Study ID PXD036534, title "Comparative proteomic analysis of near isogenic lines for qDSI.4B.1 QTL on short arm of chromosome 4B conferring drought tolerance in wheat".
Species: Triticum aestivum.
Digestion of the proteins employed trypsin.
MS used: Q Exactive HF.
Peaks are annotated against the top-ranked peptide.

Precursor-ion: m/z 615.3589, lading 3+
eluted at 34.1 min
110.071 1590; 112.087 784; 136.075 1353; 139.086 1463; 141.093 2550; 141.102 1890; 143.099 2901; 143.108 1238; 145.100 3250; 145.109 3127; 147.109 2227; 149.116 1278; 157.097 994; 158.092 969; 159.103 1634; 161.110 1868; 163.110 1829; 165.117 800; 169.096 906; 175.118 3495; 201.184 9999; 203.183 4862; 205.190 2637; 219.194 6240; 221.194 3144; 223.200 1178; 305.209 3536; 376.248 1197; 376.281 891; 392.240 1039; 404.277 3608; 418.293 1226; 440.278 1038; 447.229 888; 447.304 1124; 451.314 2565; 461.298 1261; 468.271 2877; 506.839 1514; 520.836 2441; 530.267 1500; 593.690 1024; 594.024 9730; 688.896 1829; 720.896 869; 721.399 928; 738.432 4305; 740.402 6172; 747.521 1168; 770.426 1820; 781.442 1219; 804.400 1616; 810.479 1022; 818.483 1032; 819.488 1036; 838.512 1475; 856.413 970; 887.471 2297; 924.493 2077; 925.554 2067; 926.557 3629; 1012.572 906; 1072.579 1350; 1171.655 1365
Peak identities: 175.118 (y1), 447.229 (y4), 804.400 (y7), 720.896 (y10 2+), 404.277 (b1), 461.298 (b2), 447.304 (b3 2+), 520.836 (b4 2+), 158.092 (y1-NH3), 530.267 (y5-CH4SO), 740.402 (y7-CH4SO), 887.471 (y8-CH4SO), 688.896 (y10-CH4SO 2+), 376.281 (a1), 594.024 (precursor-CH4SO 3+), 112.087 (immonium R-NH3), 305.209 (tag ion), 721.399 (y10 2+ isotope)
Interpretation: [iTRAQ8plex]-VGK[iTRAQ8plex]FPLM[Oxidation]ANSR - probable
Molecular formula: C68[13C]14H138N22[15N]2O21S
Theoretical neutral mass: 1843.0599 Da
Error: -2.8 ppm
Matched intensity: 31%
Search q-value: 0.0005
Neutral mass: 1843.055 Da
Order taken from the database: P5-M7, A8-S10